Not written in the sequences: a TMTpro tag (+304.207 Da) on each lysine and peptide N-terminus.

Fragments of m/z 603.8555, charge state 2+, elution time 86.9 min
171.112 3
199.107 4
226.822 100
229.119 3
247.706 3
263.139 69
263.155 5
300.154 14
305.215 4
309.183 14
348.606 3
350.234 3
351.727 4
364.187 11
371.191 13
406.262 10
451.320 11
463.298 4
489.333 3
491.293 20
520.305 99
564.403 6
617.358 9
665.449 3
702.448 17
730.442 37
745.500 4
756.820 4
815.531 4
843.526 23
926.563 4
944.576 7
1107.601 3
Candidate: TNPLLTPF
Confidence: secure, 99%
Modified residues: only the fixed ones | Molecular formula: C51[13C]7H92N10[15N]2O15 | Error: -1.3 ppm | Backbone bonds with an ion: 6 of 7 | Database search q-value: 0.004 | Observed mass: 1205.696 Da | Peptide ends: one end was not made by the enzyme | Residues the ladder does not order: P7-F8
Fragment assignments:
520.305 b_2+
263.139 y_2+
730.442 b_4+
843.526 b_5+
702.448 a_4+
364.187 y_3+
406.262 b_1+
617.358 b_3+
944.576 b_6+
305.215 whole tag
926.563 b_6-H2O+
815.531 a_5+
199.107 internal TP
171.112 internal TP-CO

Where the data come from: The digestion used trypsin. The spectra were recorded on Orbitrap Fusion Lumos.